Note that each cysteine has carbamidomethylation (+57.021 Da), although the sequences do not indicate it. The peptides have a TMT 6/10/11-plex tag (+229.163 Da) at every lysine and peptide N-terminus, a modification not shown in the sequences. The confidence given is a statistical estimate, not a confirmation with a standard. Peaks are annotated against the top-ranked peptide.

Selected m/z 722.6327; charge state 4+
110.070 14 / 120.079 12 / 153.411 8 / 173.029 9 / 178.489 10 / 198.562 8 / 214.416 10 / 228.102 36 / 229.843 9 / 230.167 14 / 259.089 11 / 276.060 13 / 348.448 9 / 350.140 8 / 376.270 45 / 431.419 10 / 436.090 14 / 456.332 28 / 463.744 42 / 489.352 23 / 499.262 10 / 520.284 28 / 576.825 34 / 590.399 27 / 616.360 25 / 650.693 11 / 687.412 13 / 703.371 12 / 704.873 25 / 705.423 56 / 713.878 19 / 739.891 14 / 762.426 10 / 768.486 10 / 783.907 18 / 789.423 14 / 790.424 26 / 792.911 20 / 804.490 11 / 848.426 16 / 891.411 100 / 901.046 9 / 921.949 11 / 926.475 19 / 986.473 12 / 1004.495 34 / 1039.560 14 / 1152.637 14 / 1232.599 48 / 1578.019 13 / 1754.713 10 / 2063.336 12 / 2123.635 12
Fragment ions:
ion	m/z
y1	376.270
y2	489.352
y3	590.399
y4	705.423
y5	804.490
b5	789.423
b6	926.475
b6++	463.744
b7	1039.560
b7++	520.284
b8	1152.637
b8++	576.825
y4-H2O	687.412
b11-H2O++	739.891
imm(H)	110.070
intact tag	230.167
Proposed peptide: EYGPIHILWSASEEELVDTLK
Match probability: 0.90
Modifications: only the fixed ones
Monoisotopic mass: 2886.5421 Da
Matched intensity: 37%
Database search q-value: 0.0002
From protein: Sorting nexin-7 (Snx7, Q9CY18)
Residues: 223-243
Residues the ladder does not order: E1-I5, W9-L16

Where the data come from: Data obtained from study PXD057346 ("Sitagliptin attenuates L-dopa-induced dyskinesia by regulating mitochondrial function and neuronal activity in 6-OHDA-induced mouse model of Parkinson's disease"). The sample was sourced from Mus musculus. Conditions of this sample: run type: fraction series; material: striatum; mixed conditions: vehicle + L-dopa and sitagliptin + L-dopa; fraction: fraction 09. Protease: trypsin. Setup: Orbitrap Exploris 240, HCD.